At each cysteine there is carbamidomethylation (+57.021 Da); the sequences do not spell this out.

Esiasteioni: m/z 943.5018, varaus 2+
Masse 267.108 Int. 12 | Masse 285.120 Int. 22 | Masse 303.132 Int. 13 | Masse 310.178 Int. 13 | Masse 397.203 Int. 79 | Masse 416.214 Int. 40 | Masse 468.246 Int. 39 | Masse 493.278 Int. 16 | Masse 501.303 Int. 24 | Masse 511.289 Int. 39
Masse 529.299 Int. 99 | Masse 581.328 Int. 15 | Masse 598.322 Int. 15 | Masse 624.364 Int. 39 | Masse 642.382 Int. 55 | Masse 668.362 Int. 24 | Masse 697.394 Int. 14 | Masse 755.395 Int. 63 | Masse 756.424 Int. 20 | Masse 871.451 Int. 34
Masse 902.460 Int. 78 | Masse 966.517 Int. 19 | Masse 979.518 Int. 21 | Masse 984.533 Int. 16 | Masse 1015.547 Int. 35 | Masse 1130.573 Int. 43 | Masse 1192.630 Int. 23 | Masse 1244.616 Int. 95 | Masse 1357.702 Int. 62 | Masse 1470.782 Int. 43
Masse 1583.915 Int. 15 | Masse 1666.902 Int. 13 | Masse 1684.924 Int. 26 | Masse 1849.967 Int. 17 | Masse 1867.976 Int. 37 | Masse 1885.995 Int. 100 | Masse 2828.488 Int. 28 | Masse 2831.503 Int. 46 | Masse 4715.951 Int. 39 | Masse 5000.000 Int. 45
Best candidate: NSTLLLNDLFSSIASYK (0.99)
Modifications: none | Formula: C85H136N20O28 | Share of listed intensity explained: 78% | Precursor neutral mass: 1884.989 Da | Residues whose order the peaks leave open: N1-S2, Y16-K17
Peak assignments: {"y2+ +YK": 310.178, "y3+ +S": 397.203, "y4+ +A": 468.246, "y5+ +I": 581.328, "y6+ +S": 668.362, "y7+ +S": 755.395, "y8+ +F": 902.460, "y9+ +L": 1015.547, "y10+ +D": 1130.573, "y11+ +N": 1244.616, "y12+ +L": 1357.702, "y13+ +L": 1470.782, "y15+ +TL": 1684.924, "b3+ +NST": 303.132, "b4+ +L": 416.214, "b5+ +L": 529.299, "b6+ +L": 642.382, "b7+ +N": 756.424, "b8+ +D": 871.451, "b9+ +L": 984.533, "y15-H2O+": 1666.902, "b3-H2O+": 285.120, "b5-H2O+": 511.289, "b6-H2O+": 624.364, "b9-H2O+": 966.517, "a5+": 501.303, "precursor+": 1885.995}

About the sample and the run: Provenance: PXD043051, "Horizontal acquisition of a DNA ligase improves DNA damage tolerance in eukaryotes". Species: Adineta vaga. The sample: material: whole animal soluble protein extract. Protease: trypsin. Instrument for these spectra: timsTOF Pro.